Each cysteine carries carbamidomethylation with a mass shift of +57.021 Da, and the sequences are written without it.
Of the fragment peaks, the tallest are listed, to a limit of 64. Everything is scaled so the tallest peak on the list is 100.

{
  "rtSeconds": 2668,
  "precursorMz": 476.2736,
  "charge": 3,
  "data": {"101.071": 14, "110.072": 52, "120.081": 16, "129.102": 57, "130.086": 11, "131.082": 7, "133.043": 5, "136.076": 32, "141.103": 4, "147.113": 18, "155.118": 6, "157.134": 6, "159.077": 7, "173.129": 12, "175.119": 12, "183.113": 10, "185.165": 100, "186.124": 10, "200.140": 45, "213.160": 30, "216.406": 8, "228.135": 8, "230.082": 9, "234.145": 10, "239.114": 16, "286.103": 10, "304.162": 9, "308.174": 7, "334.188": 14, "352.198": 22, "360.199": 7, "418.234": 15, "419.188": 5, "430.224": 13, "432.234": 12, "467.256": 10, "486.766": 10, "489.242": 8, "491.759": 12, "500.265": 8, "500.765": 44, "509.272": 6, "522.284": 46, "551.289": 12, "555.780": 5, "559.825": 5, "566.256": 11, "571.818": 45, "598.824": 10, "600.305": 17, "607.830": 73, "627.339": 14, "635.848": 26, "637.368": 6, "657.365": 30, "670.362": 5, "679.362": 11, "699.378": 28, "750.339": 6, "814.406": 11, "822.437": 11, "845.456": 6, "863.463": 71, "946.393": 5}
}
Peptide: LVLTHPEKFQSK
Assignment confidence: confident, 99%
PTMs: none
Calculated mass: 1425.7980 Da
Cleavages seen: 9 of 11
Protein match: Protein disulfide-isomerase A4 (Pdia4, P08003)
Neutral mass: 1425.799 Da
Peak labels:
* 101.071 = Imm-Q
* 110.072 = Imm-H
* 120.081 = Imm-F
* 129.102 = y1-H2O+
* 130.086 = y1-NH3+
* 147.113 = y1+
* 185.165 = a2+
* 213.160 = b2+
* 234.145 = y2+
* 239.114 = internal TH
* 334.188 = internal LTH-H2O
* 352.198 = internal LTH
* 432.234 = y7++
* 491.759 = y8-H2O++
* 500.765 = y8++
* 509.272 = y4+
* 551.289 = y9++
* 598.824 = y10-H2O++
* 607.830 = y10++
* 637.368 = y5+
* 657.365 = y11++
* 845.456 = y7-H2O+
* 863.463 = y7+

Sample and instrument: The specimen is from Mus musculus. Sample details: genotype: wild type; health: healthy. Digestion enzyme: trypsin. The fragmentation method was HCD, and the measurements were made on Q Exactive HF-X.